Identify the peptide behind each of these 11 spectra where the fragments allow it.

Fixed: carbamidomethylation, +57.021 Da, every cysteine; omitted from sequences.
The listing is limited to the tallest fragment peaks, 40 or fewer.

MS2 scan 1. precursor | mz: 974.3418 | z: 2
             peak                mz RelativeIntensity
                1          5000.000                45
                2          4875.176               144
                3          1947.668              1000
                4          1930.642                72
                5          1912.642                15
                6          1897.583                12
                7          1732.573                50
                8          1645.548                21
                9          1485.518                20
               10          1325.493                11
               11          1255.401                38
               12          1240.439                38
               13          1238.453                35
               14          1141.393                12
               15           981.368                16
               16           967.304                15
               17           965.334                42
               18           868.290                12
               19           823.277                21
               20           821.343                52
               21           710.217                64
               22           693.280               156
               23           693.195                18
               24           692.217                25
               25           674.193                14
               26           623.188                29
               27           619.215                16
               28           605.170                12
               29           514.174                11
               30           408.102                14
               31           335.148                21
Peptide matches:
1) TNSCCSPCCQPTCCR (0.99)
Identified fragments:
335.148  y2
408.102  internal-SCC
605.170  b5-H2O
623.188  b5
692.217  b6-H2O
693.195  b6-NH3
693.280  y5
710.217  b6
821.343  y6
823.277  y12 2+
965.334  parent-H2O 2+
967.304  b8
981.368  y7
1141.393  y8
1238.453  y9
1255.401  b10
1325.493  y10
1485.518  y11
1645.548  y12
1732.573  y13
1947.668  parent

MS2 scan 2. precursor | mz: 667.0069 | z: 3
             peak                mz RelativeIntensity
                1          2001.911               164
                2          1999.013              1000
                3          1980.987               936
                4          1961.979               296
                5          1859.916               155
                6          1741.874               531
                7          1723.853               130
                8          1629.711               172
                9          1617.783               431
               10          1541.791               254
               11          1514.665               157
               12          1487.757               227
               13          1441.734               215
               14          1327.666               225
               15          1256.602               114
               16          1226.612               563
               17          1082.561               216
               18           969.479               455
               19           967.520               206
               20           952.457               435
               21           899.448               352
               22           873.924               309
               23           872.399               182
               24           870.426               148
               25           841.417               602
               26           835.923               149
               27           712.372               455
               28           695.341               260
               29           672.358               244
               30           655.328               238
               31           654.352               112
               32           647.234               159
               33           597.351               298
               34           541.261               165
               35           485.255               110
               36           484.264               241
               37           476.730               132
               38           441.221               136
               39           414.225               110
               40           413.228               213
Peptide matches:
1) EKAETLASSLQEDLAHTR (0.99)
Identified fragments:
413.228  y3
476.730  y8-NH3 2+
484.264  y4
541.261  b5-H2O
597.351  y5
654.352  b6-H2O
655.328  b6-NH3
672.358  b6
695.341  y6-NH3
712.372  y6
835.923  y15 2+
841.417  y7
899.448  b9-H2O
952.457  y8-NH3
969.479  y8
1082.561  y9
1327.666  y12
1541.791  y14
1723.853  b16
1741.874  y16
1999.013  parent

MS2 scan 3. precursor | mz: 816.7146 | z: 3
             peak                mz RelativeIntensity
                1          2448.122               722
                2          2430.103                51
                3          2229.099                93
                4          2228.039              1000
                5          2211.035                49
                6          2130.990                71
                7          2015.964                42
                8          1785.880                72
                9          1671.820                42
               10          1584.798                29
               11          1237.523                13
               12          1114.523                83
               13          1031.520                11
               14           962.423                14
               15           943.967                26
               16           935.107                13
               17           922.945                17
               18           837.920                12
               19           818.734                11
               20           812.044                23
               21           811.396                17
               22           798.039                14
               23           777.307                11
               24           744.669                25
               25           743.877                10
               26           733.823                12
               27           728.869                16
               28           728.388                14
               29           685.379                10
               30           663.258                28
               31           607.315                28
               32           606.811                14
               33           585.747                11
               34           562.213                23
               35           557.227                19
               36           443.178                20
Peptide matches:
1) GYPDETNSESRPPQQSCVLQR (0.90)
Identified fragments:
443.178  internal-PDET
562.213  b5
606.811  y10 2+
663.258  b6
728.388  y12 2+
777.307  b7
943.967  y16 2+
1114.523  y19 2+
1584.798  y13
1671.820  y14
1785.880  y15
2015.964  y17
2130.990  y18
2211.035  y19-NH3
2228.039  y19
2448.122  parent

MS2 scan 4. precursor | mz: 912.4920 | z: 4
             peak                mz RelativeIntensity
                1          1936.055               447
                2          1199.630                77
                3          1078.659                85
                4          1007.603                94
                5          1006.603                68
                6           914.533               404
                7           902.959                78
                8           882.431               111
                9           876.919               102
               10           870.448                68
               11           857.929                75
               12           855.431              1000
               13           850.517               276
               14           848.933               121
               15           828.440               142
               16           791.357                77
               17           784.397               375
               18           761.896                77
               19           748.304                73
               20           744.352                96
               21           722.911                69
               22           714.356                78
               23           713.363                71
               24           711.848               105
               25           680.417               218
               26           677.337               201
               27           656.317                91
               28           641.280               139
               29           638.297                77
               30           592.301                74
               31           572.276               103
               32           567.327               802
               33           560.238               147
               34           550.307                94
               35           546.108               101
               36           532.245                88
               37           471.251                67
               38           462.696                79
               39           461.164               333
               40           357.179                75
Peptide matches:
1) RLEDQAAAPSSGGLGSLTPSAAGSTSSLAGVGLLPPTPR (0.60)
Identified fragments:
357.179  b6 2+
550.307  y5-NH3
567.327  y5
677.337  b14 2+
680.417  y6
713.363  b6
784.397  b7
850.517  y8
855.431  b8
1006.603  y10
1936.055  y21

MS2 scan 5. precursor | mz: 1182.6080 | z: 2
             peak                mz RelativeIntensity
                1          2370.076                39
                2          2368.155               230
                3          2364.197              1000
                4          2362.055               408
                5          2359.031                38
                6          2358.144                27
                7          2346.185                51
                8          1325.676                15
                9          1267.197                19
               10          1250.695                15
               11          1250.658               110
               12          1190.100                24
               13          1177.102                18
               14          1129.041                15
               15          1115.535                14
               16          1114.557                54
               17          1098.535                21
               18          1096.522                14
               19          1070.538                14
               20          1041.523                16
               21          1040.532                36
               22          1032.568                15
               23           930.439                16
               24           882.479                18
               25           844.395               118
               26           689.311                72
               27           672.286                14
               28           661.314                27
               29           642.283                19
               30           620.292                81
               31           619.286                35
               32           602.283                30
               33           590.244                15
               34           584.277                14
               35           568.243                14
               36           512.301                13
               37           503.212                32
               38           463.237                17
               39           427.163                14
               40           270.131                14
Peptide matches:
1) SESAQVSPNTIPLPVPQPNTCK (0.90)
Identified fragments:
503.212  b5
584.277  b6-H2O
602.283  b6
619.286  y5
661.314  a7
672.286  b7-NH3
689.311  b7
844.395  y7
1040.532  y9
1096.522  b11-H2O
1114.557  b11
1250.658  y11
2364.197  parent

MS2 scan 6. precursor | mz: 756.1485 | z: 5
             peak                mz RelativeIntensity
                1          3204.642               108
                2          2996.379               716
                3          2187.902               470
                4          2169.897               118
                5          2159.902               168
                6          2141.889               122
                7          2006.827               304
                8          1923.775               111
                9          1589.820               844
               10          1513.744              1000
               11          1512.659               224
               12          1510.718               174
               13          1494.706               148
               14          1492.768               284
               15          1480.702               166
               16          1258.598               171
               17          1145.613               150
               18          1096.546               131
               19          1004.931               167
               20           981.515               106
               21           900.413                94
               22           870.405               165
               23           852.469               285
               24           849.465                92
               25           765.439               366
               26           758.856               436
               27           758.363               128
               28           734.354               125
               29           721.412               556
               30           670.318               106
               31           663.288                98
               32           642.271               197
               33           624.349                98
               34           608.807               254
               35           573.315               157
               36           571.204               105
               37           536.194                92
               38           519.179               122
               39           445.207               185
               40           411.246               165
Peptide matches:
1) SSEPVREDSSGM(ox)HHENQTYPPYSPQAQPQAIHR (0.90)
Identified fragments:
445.207  internal-PPYS
573.315  y10 2+
624.349  y5
670.318  internal-PPYSPQ
721.412  y6
849.465  y7
900.413  b8
1145.613  y10
1492.768  y13
1589.820  y14
1923.775  b17
2006.827  b18-H2O
2159.902  a19
2169.897  b19-H2O
2187.902  b19

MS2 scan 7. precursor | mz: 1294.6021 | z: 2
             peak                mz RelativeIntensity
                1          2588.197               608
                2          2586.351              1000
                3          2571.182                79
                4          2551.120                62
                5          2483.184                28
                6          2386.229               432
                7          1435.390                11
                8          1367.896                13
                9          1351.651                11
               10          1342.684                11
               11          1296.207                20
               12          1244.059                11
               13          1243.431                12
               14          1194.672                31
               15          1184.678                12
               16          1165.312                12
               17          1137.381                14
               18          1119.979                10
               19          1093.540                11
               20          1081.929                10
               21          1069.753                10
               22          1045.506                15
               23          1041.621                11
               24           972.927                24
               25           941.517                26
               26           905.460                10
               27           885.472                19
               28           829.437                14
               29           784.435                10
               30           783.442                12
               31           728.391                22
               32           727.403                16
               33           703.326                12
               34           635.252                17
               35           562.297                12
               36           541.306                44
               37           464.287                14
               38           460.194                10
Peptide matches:
1) TTTDTDIENETEVDEVQGFLFGK (0.60)
Identified fragments:
464.287  y4
635.252  b6
1244.059  y22 2+
2588.197  parent

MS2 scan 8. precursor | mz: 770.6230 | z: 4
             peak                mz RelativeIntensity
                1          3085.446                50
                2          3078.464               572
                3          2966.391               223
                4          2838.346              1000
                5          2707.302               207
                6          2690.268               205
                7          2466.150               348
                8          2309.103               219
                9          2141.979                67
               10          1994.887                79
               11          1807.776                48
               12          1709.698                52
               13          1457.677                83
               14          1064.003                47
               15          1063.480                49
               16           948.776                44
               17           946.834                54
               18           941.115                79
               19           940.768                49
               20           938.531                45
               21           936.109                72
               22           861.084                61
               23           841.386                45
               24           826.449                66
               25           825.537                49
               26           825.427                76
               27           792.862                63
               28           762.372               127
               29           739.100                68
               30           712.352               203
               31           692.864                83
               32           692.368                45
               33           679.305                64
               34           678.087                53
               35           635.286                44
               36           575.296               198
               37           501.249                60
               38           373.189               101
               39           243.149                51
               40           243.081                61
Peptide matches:
1) LQMQIGSHEHFNSWNQGFIIHHYAGK (0.90)
Identified fragments:
373.189  b3
501.249  b4
575.296  y5
692.864  y12 2+
712.352  y6
825.427  y7
938.531  y8
1994.887  b17
2141.979  b18
2466.150  y21
2690.268  y23-NH3
2707.302  y23
2838.346  y24
2966.391  y25

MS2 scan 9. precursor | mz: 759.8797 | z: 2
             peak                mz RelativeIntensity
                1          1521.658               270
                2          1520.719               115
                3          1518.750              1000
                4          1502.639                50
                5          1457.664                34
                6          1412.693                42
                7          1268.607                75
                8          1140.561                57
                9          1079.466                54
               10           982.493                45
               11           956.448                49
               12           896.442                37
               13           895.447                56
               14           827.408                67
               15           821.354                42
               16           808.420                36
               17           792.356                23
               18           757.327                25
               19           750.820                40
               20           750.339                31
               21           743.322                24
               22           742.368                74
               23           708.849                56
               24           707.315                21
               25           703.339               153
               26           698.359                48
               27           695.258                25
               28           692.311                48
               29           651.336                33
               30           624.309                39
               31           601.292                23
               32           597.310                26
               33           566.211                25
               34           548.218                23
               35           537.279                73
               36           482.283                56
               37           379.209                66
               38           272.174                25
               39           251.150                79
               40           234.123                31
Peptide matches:
1) LHQSASSSASSLSTR (0.99)
Identified fragments:
251.150  b2
379.209  b3
537.279  b5
624.309  b6
703.339  y14 2+
808.420  y8
895.447  y9
956.448  b10
982.493  y10
1140.561  y12
1268.607  y13
1518.750  parent

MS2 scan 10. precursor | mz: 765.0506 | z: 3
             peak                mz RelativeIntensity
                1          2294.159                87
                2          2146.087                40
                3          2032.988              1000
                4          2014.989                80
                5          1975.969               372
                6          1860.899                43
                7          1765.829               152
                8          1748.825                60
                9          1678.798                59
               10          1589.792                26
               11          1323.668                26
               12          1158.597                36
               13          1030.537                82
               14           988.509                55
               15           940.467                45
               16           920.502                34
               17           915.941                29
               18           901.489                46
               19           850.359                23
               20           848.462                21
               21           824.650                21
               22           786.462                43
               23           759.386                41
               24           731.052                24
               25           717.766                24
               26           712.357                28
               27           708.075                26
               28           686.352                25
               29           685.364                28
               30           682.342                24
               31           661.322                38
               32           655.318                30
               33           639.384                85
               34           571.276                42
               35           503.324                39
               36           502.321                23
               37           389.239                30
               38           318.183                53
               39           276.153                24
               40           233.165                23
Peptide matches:
1) FLGPLSDELYQEDFHLLEK (0.99)
Identified fragments:
233.165  a2
276.153  y2
318.183  b3
389.239  y3
502.321  y4
571.276  y9-NH3 2+
639.384  y5
661.322  y10 2+
712.357  b7-H2O
759.386  parent-NH3 3+
786.462  y6
901.489  y7
1030.537  y8
1158.597  y9
1678.798  y13
1748.825  y14-NH3
1765.829  y14
1860.899  y15-H2O
1975.969  y16
2014.989  y17-H2O
2032.988  y17
2146.087  y18

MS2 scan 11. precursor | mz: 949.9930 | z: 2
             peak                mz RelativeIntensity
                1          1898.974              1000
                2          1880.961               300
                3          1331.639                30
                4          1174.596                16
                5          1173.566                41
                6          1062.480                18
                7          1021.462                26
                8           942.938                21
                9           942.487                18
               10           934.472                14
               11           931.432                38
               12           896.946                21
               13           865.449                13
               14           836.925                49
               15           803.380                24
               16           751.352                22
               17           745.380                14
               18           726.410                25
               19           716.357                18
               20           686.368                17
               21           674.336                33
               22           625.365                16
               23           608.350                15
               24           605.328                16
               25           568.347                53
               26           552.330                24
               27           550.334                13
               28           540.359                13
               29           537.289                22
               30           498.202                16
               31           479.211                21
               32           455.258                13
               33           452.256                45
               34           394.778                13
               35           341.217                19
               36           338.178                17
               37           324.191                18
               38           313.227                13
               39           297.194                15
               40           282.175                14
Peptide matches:
1) QVIAGVGTLEQEHAQYR (0.99)
Identified fragments:
313.227  a3
324.191  b3-NH3
338.178  y2
341.217  b3
452.256  b5-NH3
537.289  y4
550.334  b6-H2O
568.347  b6
608.350  b7-NH3
625.365  b7
674.336  y5
726.410  b8
803.380  y6
931.432  y7
1173.566  y9
1331.639  y11
1898.974  parent

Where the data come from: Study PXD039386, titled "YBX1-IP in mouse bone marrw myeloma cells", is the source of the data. Organism(s): Mus musculus. Conditions of this sample: material: bone marrow myeloma cells; treatment: immunoprecipitation with anti-YBX1 antibody; extract: YBX1 immunoprecipitate, in-gel trypsin digest. Digestion was done with trypsin. Mass spectrometer Q Exactive HF, fragmentation CID.